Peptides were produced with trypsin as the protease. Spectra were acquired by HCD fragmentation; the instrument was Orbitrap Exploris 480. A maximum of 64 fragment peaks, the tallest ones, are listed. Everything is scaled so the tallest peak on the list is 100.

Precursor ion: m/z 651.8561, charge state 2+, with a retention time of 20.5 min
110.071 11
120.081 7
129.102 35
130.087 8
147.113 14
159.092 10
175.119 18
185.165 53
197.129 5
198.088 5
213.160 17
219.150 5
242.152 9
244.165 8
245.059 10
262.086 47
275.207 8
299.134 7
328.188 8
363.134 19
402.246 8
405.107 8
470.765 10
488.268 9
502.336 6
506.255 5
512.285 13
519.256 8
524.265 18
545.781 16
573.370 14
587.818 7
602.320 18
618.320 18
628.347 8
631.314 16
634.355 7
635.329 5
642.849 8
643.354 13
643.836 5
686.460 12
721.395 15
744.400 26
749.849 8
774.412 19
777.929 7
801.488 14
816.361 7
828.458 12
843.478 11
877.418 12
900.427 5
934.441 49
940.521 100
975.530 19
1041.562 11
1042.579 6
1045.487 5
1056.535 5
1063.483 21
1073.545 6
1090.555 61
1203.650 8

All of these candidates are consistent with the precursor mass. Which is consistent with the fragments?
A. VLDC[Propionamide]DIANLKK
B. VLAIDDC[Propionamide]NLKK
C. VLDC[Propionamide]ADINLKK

Answer: A

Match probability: 0.90
What each peak is:
129.102: y1-18
130.087: y1-17
147.113: y1
185.165: a2
213.160: b2
275.207: y2
328.188: b3
405.107: int DC[Propionamide]D
488.268: y8^2
502.336: y4
545.781: y9^2
573.370: y5
602.320: y10^2
642.849: prec-18^2
686.460: y6
801.488: y7
975.530: y8
1090.555: y9
1203.650: y10